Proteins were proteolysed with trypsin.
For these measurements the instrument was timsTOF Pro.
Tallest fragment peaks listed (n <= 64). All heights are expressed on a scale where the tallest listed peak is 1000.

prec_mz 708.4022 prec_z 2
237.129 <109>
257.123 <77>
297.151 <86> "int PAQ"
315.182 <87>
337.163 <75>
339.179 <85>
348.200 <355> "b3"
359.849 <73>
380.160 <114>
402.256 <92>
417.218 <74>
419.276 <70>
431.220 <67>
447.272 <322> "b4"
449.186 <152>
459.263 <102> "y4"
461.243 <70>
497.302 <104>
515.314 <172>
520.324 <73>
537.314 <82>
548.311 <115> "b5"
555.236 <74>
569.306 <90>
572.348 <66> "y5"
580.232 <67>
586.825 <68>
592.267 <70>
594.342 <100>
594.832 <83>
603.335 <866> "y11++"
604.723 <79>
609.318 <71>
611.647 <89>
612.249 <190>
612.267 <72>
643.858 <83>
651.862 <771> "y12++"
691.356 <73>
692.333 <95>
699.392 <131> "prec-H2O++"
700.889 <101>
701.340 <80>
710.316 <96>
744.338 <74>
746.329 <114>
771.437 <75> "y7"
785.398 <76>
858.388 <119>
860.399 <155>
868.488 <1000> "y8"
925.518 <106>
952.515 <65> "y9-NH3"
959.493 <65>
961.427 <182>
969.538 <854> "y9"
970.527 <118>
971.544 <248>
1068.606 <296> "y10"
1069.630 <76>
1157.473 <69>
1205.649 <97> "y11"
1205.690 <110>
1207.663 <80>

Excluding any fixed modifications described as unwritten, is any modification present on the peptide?
Negative.

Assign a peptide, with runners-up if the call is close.
LPHVTPAQIVNAR (99%)

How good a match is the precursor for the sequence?
The calculated value is m/z 708.4095, and the resulting error is -10.3 ppm.